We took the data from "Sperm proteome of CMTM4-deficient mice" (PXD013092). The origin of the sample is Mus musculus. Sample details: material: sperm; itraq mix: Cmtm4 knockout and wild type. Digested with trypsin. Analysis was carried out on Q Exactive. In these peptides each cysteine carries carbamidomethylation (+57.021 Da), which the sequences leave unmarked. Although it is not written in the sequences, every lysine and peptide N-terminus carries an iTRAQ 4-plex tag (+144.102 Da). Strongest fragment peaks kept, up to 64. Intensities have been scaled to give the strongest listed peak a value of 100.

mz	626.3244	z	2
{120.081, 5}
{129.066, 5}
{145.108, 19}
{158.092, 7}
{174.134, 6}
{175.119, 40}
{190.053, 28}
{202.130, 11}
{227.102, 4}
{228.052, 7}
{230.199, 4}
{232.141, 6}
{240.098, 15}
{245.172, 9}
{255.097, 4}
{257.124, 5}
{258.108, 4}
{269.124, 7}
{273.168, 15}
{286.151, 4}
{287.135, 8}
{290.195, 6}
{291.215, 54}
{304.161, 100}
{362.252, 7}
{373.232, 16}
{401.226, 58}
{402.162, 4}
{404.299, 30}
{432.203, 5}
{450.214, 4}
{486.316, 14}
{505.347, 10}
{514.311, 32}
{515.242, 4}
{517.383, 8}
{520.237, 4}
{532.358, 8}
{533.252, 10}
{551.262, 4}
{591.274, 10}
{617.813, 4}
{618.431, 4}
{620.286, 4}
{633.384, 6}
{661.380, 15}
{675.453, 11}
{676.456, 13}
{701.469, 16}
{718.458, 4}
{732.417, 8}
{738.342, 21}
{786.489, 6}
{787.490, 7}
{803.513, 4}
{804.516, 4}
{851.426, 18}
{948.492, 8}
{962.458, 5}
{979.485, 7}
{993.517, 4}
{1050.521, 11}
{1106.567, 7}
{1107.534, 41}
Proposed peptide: GAQLFATDER (0.99)
Modified residues: only the fixed ones; Formula: C51[13C]3H86N15[15N]O18; Precursor mass error: -2.8 ppm; Explained intensity: 56%; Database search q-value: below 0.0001; Protein match: tRNA N6-adenosine threonylcarbamoyltransferase (Osgep, Q8BWU5); Location: 281-290; Organism: Mus musculus; Precursor neutral mass: 1250.634 Da
Annotated peaks: imm F = 120.081 | tag ion = 145.108 | y1-NH3 = 158.092 | a1 = 174.134 | y1 = 175.119 | b1 = 202.130 | a2 = 245.172 | b2 = 273.168 | y2-H2O = 286.151 | y2-NH3 = 287.135 | y2 = 304.161 | a3 = 373.232 | b3 = 401.226 | y3-NH3 = 402.162 | a4 = 486.316 | b4 = 514.311 | y4 = 520.237 | y5 = 591.274 | precursor-NH3^2+ = 617.813 | a5 = 633.384 | b5 = 661.380 | b6 = 732.417 | y6 = 738.342 | y7 = 851.426 | b8 = 948.492 | y8-NH3 = 962.458 | y8 = 979.485 | y9 = 1050.521